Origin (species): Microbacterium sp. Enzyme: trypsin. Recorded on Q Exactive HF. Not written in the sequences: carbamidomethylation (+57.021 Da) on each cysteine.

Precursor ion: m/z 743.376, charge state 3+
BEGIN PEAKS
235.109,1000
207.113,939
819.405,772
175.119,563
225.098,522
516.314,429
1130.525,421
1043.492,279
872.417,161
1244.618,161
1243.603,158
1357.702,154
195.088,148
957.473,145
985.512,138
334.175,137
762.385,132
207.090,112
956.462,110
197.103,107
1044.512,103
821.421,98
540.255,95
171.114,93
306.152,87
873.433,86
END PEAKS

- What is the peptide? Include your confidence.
  AYVSHGGTVILSSHGMDLVER 0.99

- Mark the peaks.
  y1 (175.119), y4 (516.314), y6 (762.385), y7 (819.405), y8 (956.462), y9 (1043.492), y10 (1130.525), y11 (1243.603), b2 (235.109), b3 (334.175), b9 (872.417), b10 (985.512), b5-H2O (540.255), a2 (207.113), int(HG) (195.088), int(SH-CO) (197.103), int(SH-H2O) (207.090), int(SH) (225.098)

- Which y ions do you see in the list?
  y1, y4, y6, y7, y8, y9, y10 and y11.

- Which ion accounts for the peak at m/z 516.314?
  m/z 516.314 is due to y4, that is, the last 4 residues (LVER), charge 1+.